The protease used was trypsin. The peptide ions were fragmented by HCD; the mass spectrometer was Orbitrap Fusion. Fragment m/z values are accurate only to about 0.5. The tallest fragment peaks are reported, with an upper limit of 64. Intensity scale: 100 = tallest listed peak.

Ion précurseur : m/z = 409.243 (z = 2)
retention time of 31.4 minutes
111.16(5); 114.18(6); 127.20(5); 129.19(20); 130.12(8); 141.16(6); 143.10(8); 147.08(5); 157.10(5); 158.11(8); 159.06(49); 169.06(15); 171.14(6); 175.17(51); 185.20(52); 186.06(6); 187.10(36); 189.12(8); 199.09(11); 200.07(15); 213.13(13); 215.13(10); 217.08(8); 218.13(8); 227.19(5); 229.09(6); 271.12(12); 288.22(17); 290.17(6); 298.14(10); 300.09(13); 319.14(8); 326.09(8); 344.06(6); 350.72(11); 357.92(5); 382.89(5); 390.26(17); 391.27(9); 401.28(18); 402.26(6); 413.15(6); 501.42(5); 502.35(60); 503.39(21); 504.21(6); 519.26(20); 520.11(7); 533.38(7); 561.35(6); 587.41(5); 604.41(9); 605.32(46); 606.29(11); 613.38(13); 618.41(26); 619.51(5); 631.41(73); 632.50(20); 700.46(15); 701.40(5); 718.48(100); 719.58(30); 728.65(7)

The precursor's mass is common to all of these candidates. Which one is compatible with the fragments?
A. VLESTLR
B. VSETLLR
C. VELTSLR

It's B: VSETLLR.

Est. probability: 99%
Fragment assignments:
m/z 175.17: y1+
m/z 288.22: y2+
m/z 401.28: y3+
m/z 502.35: y4+
m/z 631.41: y5+
m/z 718.48: y6+
m/z 187.10: b2+
m/z 157.10: y1-H2O+
m/z 158.11: y1-NH3+
m/z 613.38: y5-H2O+
m/z 700.46: y6-H2O+
m/z 169.06: b2-H2O+
m/z 298.14: b3-H2O+
m/z 159.06: a2+
m/z 402.26: y3+ isotope
m/z 503.39: y4+ isotope
m/z 632.50: y5+ isotope
m/z 719.58: y6+ isotope